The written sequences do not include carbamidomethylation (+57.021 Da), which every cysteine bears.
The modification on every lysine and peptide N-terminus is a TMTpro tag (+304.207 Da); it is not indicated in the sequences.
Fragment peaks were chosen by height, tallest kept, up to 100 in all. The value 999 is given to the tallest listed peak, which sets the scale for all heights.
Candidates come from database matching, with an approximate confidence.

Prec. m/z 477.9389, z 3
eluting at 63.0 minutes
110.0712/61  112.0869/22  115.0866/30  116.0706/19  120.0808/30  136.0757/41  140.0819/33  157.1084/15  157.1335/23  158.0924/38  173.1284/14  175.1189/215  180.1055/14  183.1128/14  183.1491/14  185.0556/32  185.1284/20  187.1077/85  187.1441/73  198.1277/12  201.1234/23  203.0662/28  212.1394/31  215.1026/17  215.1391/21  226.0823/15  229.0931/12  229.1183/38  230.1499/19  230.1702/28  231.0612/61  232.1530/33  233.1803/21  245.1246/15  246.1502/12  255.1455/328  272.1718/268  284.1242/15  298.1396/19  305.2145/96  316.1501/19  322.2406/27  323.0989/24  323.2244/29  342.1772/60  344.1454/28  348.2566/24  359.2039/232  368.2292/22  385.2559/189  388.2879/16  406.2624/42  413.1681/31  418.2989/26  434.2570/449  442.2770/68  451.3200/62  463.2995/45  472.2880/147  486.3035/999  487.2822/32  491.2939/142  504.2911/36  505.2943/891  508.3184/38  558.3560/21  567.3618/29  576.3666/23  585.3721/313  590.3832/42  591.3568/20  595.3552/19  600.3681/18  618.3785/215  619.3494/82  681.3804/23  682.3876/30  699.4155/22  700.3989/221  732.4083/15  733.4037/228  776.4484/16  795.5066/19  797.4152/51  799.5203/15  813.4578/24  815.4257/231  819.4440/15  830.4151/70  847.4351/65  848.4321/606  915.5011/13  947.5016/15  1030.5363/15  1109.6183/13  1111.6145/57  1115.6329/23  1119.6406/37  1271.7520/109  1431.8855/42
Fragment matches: y(1)+ 175.12, y(3)+ 359.20, y(3)++ 180.11, y(4)+ 472.29, y(5)+ 585.37, y(6)+ 699.42, y(7)+ 813.46, b(1)+ 491.29, b(2)+ 619.35, b(4)+ 847.44, y(1)-H2O+ 157.11, y(1)-NH3+ 158.09, y(2)-NH3+ 245.12, y(3)-NH3+ 342.18, y(5)-H2O+ 567.36, y(6)-NH3+ 682.39, b(4)-NH3+ 830.42, a(1)+ 463.30, a(2)+ 591.36, a(4)+ 819.44, R-NH3 immonium 112.09, intact tag 305.21
Assignment: WQNNLLPSR 0.98
Modifications: only the fixed ones
Formula: C58[13C]7H103N17[15N]2O17
Calculated mass: 1430.7955 Da
Mass error: -0.4 ppm
Intensity explained: 21%
Bonds covered: 7 of 8
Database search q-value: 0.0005
Measured neutral mass: 1430.795 Da
Order not fixed by the main ion series: P7-S8

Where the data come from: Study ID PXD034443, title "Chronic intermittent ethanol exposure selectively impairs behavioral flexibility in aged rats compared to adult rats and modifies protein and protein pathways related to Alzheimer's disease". Sample source (organism): Rattus norvegicus. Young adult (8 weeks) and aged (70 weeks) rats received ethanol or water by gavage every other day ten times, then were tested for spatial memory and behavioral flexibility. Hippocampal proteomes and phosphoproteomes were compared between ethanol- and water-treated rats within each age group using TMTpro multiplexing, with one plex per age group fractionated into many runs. Conditions of this sample: material: hippocampus; time: aged (70 weeks old at start); tmt mix: ethanol gavage and water gavage rats; fraction: 13. Protease for the digest: trypsin. Instrument used: Q Exactive HF.